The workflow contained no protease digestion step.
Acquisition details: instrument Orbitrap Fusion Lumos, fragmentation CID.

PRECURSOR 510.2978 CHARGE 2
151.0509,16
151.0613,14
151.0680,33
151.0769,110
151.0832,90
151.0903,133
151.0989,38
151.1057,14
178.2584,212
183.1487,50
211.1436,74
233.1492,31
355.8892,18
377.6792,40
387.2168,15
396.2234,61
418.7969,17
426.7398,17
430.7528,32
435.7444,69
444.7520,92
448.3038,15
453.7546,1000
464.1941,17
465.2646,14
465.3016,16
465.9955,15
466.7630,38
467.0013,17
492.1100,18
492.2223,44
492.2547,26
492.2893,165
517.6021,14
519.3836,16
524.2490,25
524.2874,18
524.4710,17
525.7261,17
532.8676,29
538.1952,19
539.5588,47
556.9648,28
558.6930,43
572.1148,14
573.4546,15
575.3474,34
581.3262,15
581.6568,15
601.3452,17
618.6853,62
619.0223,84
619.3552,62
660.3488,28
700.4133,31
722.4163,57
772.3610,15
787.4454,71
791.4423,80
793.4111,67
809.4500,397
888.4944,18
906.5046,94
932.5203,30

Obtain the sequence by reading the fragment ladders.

A precursor at m/z 510.2978 with charge 2+ means a neutral mass of 1018.581 Da.

The y series is read from the C-terminus and starts from water plus a proton (19.018):
y2 233.1492: +214.1314 = tentatively L/I + T, order unknown
y? 575.3474: +342.1982 = tentatively R + W, order unknown
y? 722.4163: +147.0689 = F
y? 809.4500: +87.0337 = S
y? 906.5046: +97.0546 = P
Spacing between the final y ion and MH+: 113.08 = L/I

b ions in order from the N-terminus, measured from a proton (1.007):
b2 211.1436: +210.1363 = tentatively L/I + P, order unknown
b? 601.3452: +390.2016 = an unresolved gap
b? 700.4133: +99.0681 = V
b? 787.4454: +87.0321 = S
b? 888.4944: +101.0490 = T
Subtract the last b ion from the whole peptide (MH+, less water): 113.08 = L/I

Given the precursor mass, the b ion at 601.3452 and the y ion at 575.3474 break bonds that are 156.10 apart: R

matched_peptide = LPSFRVSTL; calculated_mass = 1018.581 Da. The steps do not tell L from I, so the letters chosen there are not shown by the ladders.

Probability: 0.99
Fragment annotation: 453.7546 y8^2, 809.4500 y7, 906.5046 y8, 444.7520 b8^2, 791.4423 y7-H2O, 211.1436 b2, 787.4454 b7, 435.7444 b8-H2O^2, 396.2234 y7-H2O^2, 722.4163 y6, 183.1487 a2, 575.3474 y5, 233.1492 y2, 700.4133 b6, 888.4944 b8, 601.3452 b5